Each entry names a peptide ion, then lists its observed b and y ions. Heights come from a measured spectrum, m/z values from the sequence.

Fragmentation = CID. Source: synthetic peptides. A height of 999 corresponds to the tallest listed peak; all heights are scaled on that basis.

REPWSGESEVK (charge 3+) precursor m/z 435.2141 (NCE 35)
m/z:143.579 intensity:23 ion:b2++
m/z:147.113 intensity:82 ion:y1
m/z:188.116 intensity:21 ion:y3++
m/z:192.106 intensity:16 ion:b3++
m/z:231.632 intensity:11 ion:y4++
m/z:246.181 intensity:157 ion:y2
m/z:285.145 intensity:596 ion:b4++
m/z:286.151 intensity:215 ion:b2
m/z:296.153 intensity:52 ion:y5++
m/z:324.664 intensity:413 ion:y6++
m/z:328.661 intensity:498 ion:b5++
m/z:357.172 intensity:322 ion:b6++
m/z:368.180 intensity:951 ion:y7++
m/z:375.224 intensity:131 ion:y3
m/z:383.204 intensity:117 ion:b3
m/z:421.693 intensity:604 ion:b7++
m/z:462.256 intensity:295 ion:y4
m/z:465.209 intensity:79 ion:b8++
m/z:529.731 intensity:242 ion:b9++
m/z:569.283 intensity:520 ion:b4
m/z:574.267 intensity:55 ion:y10++
m/z:579.265 intensity:999 ion:b10++
m/z:591.298 intensity:174 ion:y5
m/z:648.320 intensity:659 ion:y6
m/z:656.315 intensity:265 ion:b5
m/z:713.337 intensity:65 ion:b6
m/z:735.352 intensity:395 ion:y7
m/z:921.431 intensity:1 ion:y8
m/z:929.411 intensity:4 ion:b8
m/z:1058.454 intensity:7 ion:b9

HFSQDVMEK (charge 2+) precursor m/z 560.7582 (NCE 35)
m/z:276.155 intensity:61 ion:y2
m/z:285.135 intensity:453 ion:b2
m/z:308.130 intensity:19 ion:b5++
m/z:311.149 intensity:10 ion:y5++
m/z:357.664 intensity:25 ion:b6++
m/z:372.167 intensity:43 ion:b3
m/z:375.179 intensity:40 ion:y6++
m/z:407.196 intensity:95 ion:y3
m/z:423.184 intensity:48 ion:b7++
m/z:492.229 intensity:35 ion:y8++
m/z:500.225 intensity:32 ion:b4
m/z:506.264 intensity:469 ion:y4
m/z:615.252 intensity:285 ion:b5
m/z:621.291 intensity:28 ion:y5
m/z:714.321 intensity:141 ion:b6
m/z:749.350 intensity:64 ion:y6
m/z:836.382 intensity:999 ion:y7
m/z:845.361 intensity:84 ion:b7
m/z:974.404 intensity:194 ion:b8
m/z:983.450 intensity:382 ion:y8

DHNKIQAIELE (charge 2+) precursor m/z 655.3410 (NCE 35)
m/z:253.093 intensity:140 ion:b2
m/z:261.145 intensity:221 ion:y2
m/z:304.661 intensity:2 ion:b5++
m/z:367.136 intensity:45 ion:b3
m/z:368.690 intensity:10 ion:b6++
m/z:390.187 intensity:144 ion:y3
m/z:404.209 intensity:32 ion:b7++
m/z:460.751 intensity:152 ion:b8++
m/z:472.277 intensity:16 ion:y8++
m/z:495.231 intensity:105 ion:b4
m/z:503.271 intensity:118 ion:y4
m/z:525.272 intensity:637 ion:b9++
m/z:529.298 intensity:12 ion:y9++
m/z:574.308 intensity:149 ion:y5
m/z:581.814 intensity:963 ion:b10++
m/z:597.828 intensity:231 ion:y10++
m/z:608.315 intensity:169 ion:b5
m/z:702.367 intensity:106 ion:y6
m/z:736.374 intensity:316 ion:b6
m/z:807.411 intensity:196 ion:b7
m/z:815.451 intensity:55 ion:y7
m/z:920.495 intensity:999 ion:b8
m/z:943.546 intensity:65 ion:y8
m/z:1049.537 intensity:346 ion:b9
m/z:1057.589 intensity:211 ion:y9
m/z:1162.621 intensity:35 ion:b10

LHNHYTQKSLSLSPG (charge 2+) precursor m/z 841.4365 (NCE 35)
m/z:251.150 intensity:16 ion:b2
m/z:260.124 intensity:14 ion:y3
m/z:365.193 intensity:18 ion:b3
m/z:373.208 intensity:5 ion:y4
m/z:447.714 intensity:2 ion:b7++
m/z:460.240 intensity:14 ion:y5
m/z:502.252 intensity:23 ion:b4
m/z:509.282 intensity:15 ion:y10++
m/z:555.278 intensity:32 ion:b9++
m/z:573.324 intensity:54 ion:y6
m/z:655.336 intensity:50 ion:b11++
m/z:659.344 intensity:23 ion:y12++
m/z:660.356 intensity:39 ion:y7
m/z:665.315 intensity:56 ion:b5
m/z:711.878 intensity:223 ion:b12++
m/z:716.365 intensity:33 ion:y13++
m/z:755.394 intensity:999 ion:b13++
m/z:766.363 intensity:442 ion:b6
m/z:788.451 intensity:54 ion:y8
m/z:803.920 intensity:61 ion:b14++
m/z:894.422 intensity:98 ion:b7
m/z:916.510 intensity:7 ion:y9
m/z:1017.557 intensity:32 ion:y10
m/z:1022.517 intensity:51 ion:b8
m/z:1109.549 intensity:10 ion:b9
m/z:1180.621 intensity:25 ion:y11
m/z:1222.633 intensity:56 ion:b10
m/z:1309.665 intensity:13 ion:b11
m/z:1317.680 intensity:24 ion:y12
m/z:1422.749 intensity:44 ion:b12
m/z:1431.723 intensity:36 ion:y13
m/z:1509.781 intensity:17 ion:b13

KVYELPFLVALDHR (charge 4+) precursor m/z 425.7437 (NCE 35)
m/z:143.073 intensity:1 ion:y3+++
m/z:156.593 intensity:5 ion:y2++
m/z:175.119 intensity:9 ion:y1
m/z:214.106 intensity:2 ion:y3++
m/z:228.171 intensity:3 ion:b2
m/z:237.470 intensity:1 ion:y6+++
m/z:260.642 intensity:8 ion:b4++
m/z:270.648 intensity:3 ion:y4++
m/z:275.164 intensity:7 ion:y7+++
m/z:306.167 intensity:10 ion:y5++
m/z:312.178 intensity:12 ion:y2
m/z:317.184 intensity:59 ion:b5++
m/z:324.187 intensity:1 ion:y8+++
m/z:355.701 intensity:53 ion:y6++
m/z:356.538 intensity:999 ion:y9+++
m/z:365.710 intensity:43 ion:b6++
m/z:391.234 intensity:4 ion:b3
m/z:394.233 intensity:19 ion:y10+++
m/z:412.243 intensity:105 ion:y7++
m/z:439.245 intensity:8 ion:b7++
m/z:485.777 intensity:152 ion:y8++
m/z:491.601 intensity:4 ion:y12+++
m/z:495.787 intensity:14 ion:b8++
m/z:509.285 intensity:1 ion:b13+++
m/z:520.277 intensity:263 ion:b4
m/z:524.624 intensity:5 ion:y13+++
m/z:534.303 intensity:583 ion:y9++
m/z:540.289 intensity:5 ion:y4
m/z:545.321 intensity:3 ion:b9++
m/z:590.846 intensity:9 ion:y10++
m/z:611.326 intensity:6 ion:y5
m/z:633.361 intensity:228 ion:b5
m/z:637.381 intensity:1 ion:b11++
m/z:655.367 intensity:2 ion:y11++
m/z:694.895 intensity:1 ion:b12++
m/z:710.394 intensity:2 ion:y6
m/z:730.413 intensity:4 ion:b6
m/z:823.478 intensity:1 ion:y7
m/z:877.482 intensity:6 ion:b7
m/z:970.547 intensity:1 ion:y8
m/z:990.566 intensity:1 ion:b8